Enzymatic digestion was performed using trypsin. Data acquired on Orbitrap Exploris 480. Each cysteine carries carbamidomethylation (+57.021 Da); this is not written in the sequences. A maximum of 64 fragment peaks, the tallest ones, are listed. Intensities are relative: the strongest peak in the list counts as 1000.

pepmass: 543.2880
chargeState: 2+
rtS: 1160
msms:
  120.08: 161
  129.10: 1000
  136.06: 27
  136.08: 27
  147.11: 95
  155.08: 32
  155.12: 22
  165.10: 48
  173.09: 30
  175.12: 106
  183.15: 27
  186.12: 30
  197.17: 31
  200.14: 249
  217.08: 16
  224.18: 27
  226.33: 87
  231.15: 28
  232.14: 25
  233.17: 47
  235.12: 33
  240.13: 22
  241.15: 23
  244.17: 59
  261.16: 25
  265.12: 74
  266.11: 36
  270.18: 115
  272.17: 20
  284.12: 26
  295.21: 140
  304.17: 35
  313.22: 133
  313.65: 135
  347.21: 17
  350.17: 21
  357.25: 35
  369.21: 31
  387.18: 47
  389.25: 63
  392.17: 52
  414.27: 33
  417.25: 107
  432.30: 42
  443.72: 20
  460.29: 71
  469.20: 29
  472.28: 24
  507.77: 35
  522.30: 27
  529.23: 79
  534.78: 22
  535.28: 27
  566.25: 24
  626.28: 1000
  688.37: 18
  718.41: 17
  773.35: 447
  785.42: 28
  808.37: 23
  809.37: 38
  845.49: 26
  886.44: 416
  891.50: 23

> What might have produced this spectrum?
AKLFPHCGR, very strong

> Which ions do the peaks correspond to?
- 120.08: F immonium
- 175.12: y(1)
- 200.14: b(2)
- 232.14: y(2)
- 233.17: int(LF-28)
- 235.12: int(PH)
- 261.16: int(LF)
- 265.12: y(4)^2
- 295.21: b(3)-18
- 313.22: b(3)
- 313.65: y(5)^2
- 387.18: y(6)^2
- 389.25: int(KLF)
- 392.17: y(3)
- 432.30: a(4)
- 443.72: y(7)^2
- 460.29: b(4)
- 507.77: y(8)^2
- 529.23: y(4)
- 534.78: precursor-17^2
- 535.28: precursor-17^2 iso1
- 626.28: y(5)
- 773.35: y(6)
- 886.44: y(7)

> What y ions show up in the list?
y1, y2, y3, y4, y5, y6, y7 and y8.

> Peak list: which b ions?
b2, b3 and b4.

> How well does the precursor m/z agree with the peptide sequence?
Expected m/z 543.2873; deviation +1.3 ppm.

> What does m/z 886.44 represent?
The ion at m/z 886.44 is y(7), corresponding to the last 7 residues (LFPHCGR), charge 1+.